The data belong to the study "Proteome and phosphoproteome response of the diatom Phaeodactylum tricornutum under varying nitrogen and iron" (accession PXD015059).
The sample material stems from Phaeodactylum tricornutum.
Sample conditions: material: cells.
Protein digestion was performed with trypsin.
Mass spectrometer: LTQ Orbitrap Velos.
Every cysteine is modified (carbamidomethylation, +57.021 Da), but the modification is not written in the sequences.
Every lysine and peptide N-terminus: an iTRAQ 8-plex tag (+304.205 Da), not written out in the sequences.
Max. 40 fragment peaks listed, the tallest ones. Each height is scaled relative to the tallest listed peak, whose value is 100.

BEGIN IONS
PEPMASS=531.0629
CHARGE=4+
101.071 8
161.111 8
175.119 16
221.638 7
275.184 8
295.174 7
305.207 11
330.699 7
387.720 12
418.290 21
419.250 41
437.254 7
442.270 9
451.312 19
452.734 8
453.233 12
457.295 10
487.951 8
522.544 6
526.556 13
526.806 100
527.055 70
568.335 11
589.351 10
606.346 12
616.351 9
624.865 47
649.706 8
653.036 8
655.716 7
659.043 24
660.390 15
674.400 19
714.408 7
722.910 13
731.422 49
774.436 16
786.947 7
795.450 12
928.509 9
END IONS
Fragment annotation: y1 +R (175.12); y7++ (589.35); y8++ +A (624.87); y9++ +V (674.40); y10++ +N (731.42); y10+++ (487.95); y11++ +Q (795.45); y12+++ +L (568.34); b1 +N (419.25); b3 +LQ (660.39); b4 +N (774.44); b12+++ (649.71); y8-NH3++ (616.35); y10-NH3++ (722.91); y11-NH3++ (786.95); p-H2O++++ (526.56); p-NH3++++ (526.81); imm. Q (101.07); p-NH3++++ isotope (527.06)
Possible identities:
1. NLQNVAEEKVGRR (confident, 99%)
PTMs: only the fixed ones; Calculated mass: 2120.2276 Da; Precursor error: -2.4 ppm; Cleavages seen: 7 of 12; Source protein: Ribosomal protein L15 (PHATR_25714, B5Y502); Location: 97-109; Observed mass: 2120.222 Da; Order taken from the database: E7-R12